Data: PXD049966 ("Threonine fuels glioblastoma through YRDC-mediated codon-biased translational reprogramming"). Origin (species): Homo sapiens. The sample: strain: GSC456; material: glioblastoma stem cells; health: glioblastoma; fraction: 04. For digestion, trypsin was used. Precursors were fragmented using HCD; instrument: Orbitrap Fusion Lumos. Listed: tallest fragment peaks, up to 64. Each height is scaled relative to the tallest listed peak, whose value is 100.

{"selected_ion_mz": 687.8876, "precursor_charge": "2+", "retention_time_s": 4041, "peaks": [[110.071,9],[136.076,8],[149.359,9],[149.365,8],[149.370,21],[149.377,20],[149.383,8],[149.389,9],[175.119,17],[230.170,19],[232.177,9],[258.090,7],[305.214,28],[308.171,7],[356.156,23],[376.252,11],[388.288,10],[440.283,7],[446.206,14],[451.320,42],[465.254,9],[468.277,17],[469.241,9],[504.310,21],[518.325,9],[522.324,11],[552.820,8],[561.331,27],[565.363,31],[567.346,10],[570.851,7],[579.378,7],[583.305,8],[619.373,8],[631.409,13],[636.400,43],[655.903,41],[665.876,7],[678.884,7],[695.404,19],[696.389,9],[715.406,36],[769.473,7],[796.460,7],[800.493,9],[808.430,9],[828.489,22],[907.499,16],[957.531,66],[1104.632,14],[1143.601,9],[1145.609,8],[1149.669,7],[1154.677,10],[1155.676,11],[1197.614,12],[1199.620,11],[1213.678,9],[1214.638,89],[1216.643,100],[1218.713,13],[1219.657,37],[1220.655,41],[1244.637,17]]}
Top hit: [+304.2071]-YVQLGTAYR
P(correct): 0.50
Close rivals: another sequence or form (confidence 0.50)
Observed mass: 1373.761 Da
Peak assignments: imm Y = 136.08 | y1 = 175.12 | whole tag = 305.21 | a1 = 440.28 | b1 = 468.28 | b2 = 567.35 | p-H2O^2 = 678.88 | b3 = 695.40 | y7 = 808.43 | y8 = 907.50